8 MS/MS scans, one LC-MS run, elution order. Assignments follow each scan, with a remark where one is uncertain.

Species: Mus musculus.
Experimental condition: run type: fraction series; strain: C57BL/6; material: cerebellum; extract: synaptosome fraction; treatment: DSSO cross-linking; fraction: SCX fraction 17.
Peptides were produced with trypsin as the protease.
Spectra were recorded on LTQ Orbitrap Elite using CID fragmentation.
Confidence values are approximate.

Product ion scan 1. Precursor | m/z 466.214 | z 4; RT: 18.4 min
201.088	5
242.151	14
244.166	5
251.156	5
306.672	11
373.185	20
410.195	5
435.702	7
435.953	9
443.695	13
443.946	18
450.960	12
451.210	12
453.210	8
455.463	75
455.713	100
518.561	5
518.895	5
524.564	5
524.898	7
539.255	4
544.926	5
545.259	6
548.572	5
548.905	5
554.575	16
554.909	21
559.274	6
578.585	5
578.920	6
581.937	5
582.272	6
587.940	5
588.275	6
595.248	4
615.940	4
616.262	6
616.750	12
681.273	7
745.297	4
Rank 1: no peptide assigned

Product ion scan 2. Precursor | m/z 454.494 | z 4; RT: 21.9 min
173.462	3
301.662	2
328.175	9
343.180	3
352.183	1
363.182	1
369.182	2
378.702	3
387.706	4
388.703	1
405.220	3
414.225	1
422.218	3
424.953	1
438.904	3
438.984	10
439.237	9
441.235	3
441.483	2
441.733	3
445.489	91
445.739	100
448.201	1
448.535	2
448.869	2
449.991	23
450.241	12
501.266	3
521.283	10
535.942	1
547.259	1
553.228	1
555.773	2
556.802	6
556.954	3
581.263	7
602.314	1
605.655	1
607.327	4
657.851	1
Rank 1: unassigned

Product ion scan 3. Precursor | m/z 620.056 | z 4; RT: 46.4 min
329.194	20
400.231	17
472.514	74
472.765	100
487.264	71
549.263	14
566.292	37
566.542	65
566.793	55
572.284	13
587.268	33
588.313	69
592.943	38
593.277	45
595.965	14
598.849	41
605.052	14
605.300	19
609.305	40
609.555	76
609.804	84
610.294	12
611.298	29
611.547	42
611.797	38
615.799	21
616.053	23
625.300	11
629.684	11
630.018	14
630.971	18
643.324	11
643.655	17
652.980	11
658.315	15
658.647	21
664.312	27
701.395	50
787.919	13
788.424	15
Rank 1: no confident match

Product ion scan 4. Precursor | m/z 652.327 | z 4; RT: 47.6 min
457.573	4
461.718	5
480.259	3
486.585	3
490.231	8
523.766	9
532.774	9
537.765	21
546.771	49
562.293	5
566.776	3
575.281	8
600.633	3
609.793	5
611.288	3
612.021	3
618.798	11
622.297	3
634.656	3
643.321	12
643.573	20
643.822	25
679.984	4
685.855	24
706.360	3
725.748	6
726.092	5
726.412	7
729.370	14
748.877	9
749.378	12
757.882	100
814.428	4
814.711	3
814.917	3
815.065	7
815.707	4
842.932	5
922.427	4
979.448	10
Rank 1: TVHAAPETN(deam)GIGSPEGQSQEAQLRK
Reliability: 85%
Mods: deamidation on N9
Source protein: Serine/threonine-protein kinase MRCK gamma (Cdc42bpg, Q80UW5)
Annotated peaks: y(14)^2 = 757.882, b(11)^2 = 546.771, y(12)^2 = 685.855, b(11)-H2O^2 = 537.765, y(13)^2 = 729.370, y(14)-H2O^2 iso1 = 749.378, b(13)^2 = 618.798, b(10) = 979.448, y(14)-H2O^2 = 748.877, b(12)^2 = 575.281, b(10)^2 = 490.231, b(13)-H2O^2 = 609.793, y(16)^3 = 562.293, b(9)^2 = 461.718, y(16)^2 = 842.932, y(15)^2 = 814.428, y(12)^3 = 457.573, b(9) = 922.427, b(7) = 706.360, b(5) = 480.259, y(17)^3 = 600.633, y(13)^3 = 486.585

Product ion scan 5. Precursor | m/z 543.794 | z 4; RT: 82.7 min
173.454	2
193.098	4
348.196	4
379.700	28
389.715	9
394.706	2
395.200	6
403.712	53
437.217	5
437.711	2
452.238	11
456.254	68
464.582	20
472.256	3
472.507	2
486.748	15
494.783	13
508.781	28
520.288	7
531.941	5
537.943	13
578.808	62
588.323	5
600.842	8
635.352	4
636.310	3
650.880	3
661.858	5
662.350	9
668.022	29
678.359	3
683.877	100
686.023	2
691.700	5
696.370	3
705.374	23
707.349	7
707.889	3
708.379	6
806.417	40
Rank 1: VAAGHELQPLAIVDQRPS(fo)SR
Reliability: 20%
Competing matches: VAAGHELQPLAIVDQRPSS(fo)R (prob. 20%)
Annotated peaks (first sequence): y(12)^2 = 683.877, y(12)^3 = 456.254, y(10)^2 = 578.808, b(8)^2 = 403.712, b(8) = 806.417, y(18)^3 = 668.022, y(6)^2 = 379.700, b(10)^2 = 508.781, y(8)^2 = 486.748, b(9)^2 = 452.238, b(12)^2 = 600.842, b(8)-NH3^2 = 395.200, y(7)^2 = 437.217, y(19)^3 = 691.700, y(11)^2 = 635.352, b(7) = 678.359, b(14)^2 = 707.889, b(8)-H2O^2 = 394.706

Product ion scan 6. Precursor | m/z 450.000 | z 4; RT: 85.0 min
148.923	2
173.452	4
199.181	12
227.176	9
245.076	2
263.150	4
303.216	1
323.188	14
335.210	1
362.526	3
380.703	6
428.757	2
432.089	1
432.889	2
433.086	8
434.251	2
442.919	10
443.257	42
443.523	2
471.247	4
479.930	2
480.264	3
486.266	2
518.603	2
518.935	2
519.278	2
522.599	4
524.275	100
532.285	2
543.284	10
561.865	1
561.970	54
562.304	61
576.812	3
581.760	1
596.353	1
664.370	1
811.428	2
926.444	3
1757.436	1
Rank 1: ILDEIKPLDDLNN(deam)RK
Reliability: 70%
Competing matches: ILDEIKPLDDLN(deam)NRK (prob. 30%)
Source protein: Sodium channel protein type 1 subunit alpha (Scn1a, A2APX8)
Annotated peaks (first sequence): y(13)^3 = 524.275, y(14)^3 iso1 = 562.304, y(14)^3 = 561.970, y(5)^2 = 323.188, a(2) = 199.181, y(9)^2 = 543.284, y(11)^3 = 442.919, b(2) = 227.176, y(6)^2 = 380.703, b(4) = 471.247, b(10)^2 = 576.812, y(9)^3 = 362.526, y(4) = 532.285, int DE = 245.076, y(2) = 303.216

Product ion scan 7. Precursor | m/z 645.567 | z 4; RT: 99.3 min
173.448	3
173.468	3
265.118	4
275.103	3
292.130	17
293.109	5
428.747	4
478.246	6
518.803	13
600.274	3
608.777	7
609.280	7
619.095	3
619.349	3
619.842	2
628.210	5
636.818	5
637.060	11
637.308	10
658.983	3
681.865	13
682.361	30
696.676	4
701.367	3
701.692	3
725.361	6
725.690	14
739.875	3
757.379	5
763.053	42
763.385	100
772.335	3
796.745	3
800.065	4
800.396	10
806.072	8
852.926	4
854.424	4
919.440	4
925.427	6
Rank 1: YQLSIHETEDPN(deam)DNRYLLVMK
Reliability: 75%
Annotated peaks: y(19)^3 = 763.385, y(11)^2 = 682.361, b(2) = 292.130, y(18)^3 = 725.690, y(8)^2 = 518.803, y(20)^3 = 806.072, b(10)^2 iso1 = 609.280, b(10)^2 = 608.777, b(6)-NH3 = 725.361, b(7)-NH3 = 854.424, y(17)^3 = 696.676, y(15)^2 = 919.440, b(10)-NH3^2 = 600.274, b(2)-NH3 = 275.103, y(16)^3 = 658.983, y(12)^2 = 739.875, b(13)^2 = 772.335

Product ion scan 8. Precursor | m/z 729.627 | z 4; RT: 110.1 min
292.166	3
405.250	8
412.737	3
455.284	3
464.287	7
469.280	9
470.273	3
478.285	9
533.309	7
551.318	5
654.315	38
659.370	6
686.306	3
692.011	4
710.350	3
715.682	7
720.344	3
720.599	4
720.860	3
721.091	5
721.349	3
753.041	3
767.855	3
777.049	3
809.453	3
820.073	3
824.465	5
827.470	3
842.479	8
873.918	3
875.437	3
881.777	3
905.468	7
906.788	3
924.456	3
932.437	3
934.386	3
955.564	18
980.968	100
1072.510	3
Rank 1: YKPAPLATLPS(fo)TLDPAEYDVSPETRR
Reliability: 20%
Competing matches: YKPAPLATLPST(fo)LDPAEYDVSPETRR (prob. 15%)
Annotated peaks (first sequence): y(17)^2 = 980.968, y(17)^3 = 654.315, b(9) = 955.564, b(9)^2 = 478.285, b(9)-H2O^2 = 469.280, b(8) = 842.479, int PAPLAT = 551.318, b(8)-H2O = 824.465, y(18)^3 = 692.011, y(13)^2 = 767.855, b(8)-H2O^2 = 412.737, y(12)^2 = 710.350, b(2) = 292.166, y(16)^2 = 932.437